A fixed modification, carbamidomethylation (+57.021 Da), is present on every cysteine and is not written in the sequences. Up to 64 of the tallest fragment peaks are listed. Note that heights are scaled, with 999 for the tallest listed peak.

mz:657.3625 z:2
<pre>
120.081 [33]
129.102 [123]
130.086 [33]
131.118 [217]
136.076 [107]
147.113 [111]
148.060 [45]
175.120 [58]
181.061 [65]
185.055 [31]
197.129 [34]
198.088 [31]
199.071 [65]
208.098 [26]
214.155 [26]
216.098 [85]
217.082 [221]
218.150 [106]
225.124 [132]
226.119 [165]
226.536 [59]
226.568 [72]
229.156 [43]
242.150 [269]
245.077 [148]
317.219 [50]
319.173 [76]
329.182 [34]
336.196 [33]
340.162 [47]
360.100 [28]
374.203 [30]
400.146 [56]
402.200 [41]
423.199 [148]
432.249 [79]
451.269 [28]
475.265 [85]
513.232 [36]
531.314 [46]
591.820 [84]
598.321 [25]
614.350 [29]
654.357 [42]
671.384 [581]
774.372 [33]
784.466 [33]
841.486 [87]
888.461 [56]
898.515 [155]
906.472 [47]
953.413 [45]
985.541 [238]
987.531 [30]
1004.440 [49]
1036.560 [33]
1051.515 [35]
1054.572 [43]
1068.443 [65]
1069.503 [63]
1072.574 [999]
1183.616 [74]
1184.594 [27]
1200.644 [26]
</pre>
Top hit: IQSSGGLPVGVSGR - firm
PTMs: none; Formula: C55H96N18O19; Backbone bonds with an ion: 10 of 13; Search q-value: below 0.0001; Protein match: Probable tRNA sulfurtransferase (thiI, H9UAT2); Order not shown by the fragments: P8-V9, G10-V11, S12-G13
Annotation: y1 at 175.12; internal PV at 197.13; internal QS-H2O at 198.09; a2 at 214.16; internal QS at 216.10; b2-NH3 at 225.12; b2 at 242.15; y3 at 319.17; b3 at 329.18; y7^2 at 336.20; y5 at 475.27; b6-NH3 at 513.23; y13-H2O^2 at 591.82; y7-NH3 at 654.36; y7 at 671.38; y8 at 784.47; y9 at 841.49; y10 at 898.52; y11 at 985.54; y12-H2O at 1054.57; y12 at 1072.57; y13-NH3 at 1183.62; y13 at 1200.64

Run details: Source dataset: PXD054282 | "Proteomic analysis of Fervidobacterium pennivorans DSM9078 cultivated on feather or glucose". The sample was taken from Fervidobacterium pennivorans DSM 9078. Sample details: strain: DSM 9078; genome: CP003260. Digestion protease: trypsin. Data acquired on Orbitrap Exploris 480.